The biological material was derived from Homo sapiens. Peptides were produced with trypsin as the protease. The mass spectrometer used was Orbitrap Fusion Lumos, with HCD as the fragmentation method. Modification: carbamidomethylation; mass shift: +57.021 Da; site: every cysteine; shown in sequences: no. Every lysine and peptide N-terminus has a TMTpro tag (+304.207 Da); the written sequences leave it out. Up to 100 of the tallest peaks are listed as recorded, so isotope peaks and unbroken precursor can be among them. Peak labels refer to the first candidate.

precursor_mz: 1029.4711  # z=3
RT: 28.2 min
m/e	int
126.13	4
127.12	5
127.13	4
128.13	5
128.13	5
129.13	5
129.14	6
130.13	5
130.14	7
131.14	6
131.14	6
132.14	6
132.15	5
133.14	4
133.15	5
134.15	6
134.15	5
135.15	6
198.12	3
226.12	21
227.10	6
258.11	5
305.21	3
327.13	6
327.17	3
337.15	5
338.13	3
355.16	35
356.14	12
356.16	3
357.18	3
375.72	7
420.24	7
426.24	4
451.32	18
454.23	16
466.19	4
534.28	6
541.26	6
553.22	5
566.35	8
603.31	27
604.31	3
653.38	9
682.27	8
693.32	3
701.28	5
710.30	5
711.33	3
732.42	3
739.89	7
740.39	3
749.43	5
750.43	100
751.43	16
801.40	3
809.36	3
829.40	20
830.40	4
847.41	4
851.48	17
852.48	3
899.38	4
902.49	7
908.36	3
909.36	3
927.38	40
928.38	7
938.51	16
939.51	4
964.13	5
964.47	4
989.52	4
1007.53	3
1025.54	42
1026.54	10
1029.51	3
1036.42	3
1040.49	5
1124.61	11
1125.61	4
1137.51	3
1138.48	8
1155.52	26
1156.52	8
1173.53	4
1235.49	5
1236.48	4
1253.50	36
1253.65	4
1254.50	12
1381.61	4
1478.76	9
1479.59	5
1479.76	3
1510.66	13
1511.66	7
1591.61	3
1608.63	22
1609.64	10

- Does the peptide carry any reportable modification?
  Yes, list phosphorylation on S3.

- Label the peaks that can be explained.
  451.32 → y1
566.35 → y2
653.38 → y3
750.43 → y4
375.72 → y4(2+)
851.48 → y5
938.51 → y6
1025.54 → y7
1124.61 → y8
1253.65 → y9
1478.76 → y11
739.89 → y11(2+)
420.24 → b1
534.28 → b2
701.28 → b3
927.38 → b5
1138.48 → b7
1253.50 → b8
1479.59 → b10
1608.63 → b11
732.42 → y4-H2O
1007.53 → y7-H2O
603.31 → b3-H3PO4
829.40 → b5-H3PO4
909.36 → b5-H2O
1040.49 → b7-H3PO4
1155.52 → b8-H3PO4
1235.49 → b8-H2O
1381.61 → b10-H3PO4
1510.66 → b11-H3PO4
1591.61 → b11-NH3
899.38 → a5
198.12 → PQ-CO internal
226.12 → PQ internal
227.10 → PE internal
258.11 → QE internal
327.13 → PND internal
337.15 → EPQ-H2O internal
338.13 → PEE-H2O internal
355.16 → EPQ internal
356.14 → PEE internal
357.18 → QEV internal
454.23 → PQEV internal
541.26 → PQEVS internal
553.22 → PEPND internal
682.27 → PNDPEE internal
710.30 → PEEPQE internal
305.21 → whole tag
126.13 → tag reporter
127.12 → tag reporter
127.13 → tag reporter
128.13 → tag reporter
128.13 → tag reporter
129.13 → tag reporter
129.14 → tag reporter
130.13 → tag reporter
130.14 → tag reporter
131.14 → tag reporter
131.14 → tag reporter
132.14 → tag reporter
132.15 → tag reporter
133.14 → tag reporter
133.15 → tag reporter
134.15 → tag reporter
134.15 → tag reporter
135.15 → tag reporter
356.16 → EPQ internal iso1
604.31 → b3-H3PO4 iso1
740.39 → y11(2+) iso1
751.43 → y4 iso1
830.40 → b5-H3PO4 iso1
852.48 → y5 iso1
928.38 → b5 iso1
939.51 → y6 iso1
1026.54 → y7 iso1
1125.61 → y8 iso1
1156.52 → b8-H3PO4 iso1
1254.50 → b8 iso1
1479.76 → y11 iso1
1511.66 → b11-H3PO4 iso1
1609.64 → b11 iso1

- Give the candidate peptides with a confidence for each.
  DNS[Phospho]PEPNDPEEPQEVSSTPSDK (99%)

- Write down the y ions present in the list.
  y1, y2, y3, y4, y5, y6, y7, y8, y9 and y11.

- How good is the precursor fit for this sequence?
  Error +0.5 ppm vs. calculated m/z 1029.4705.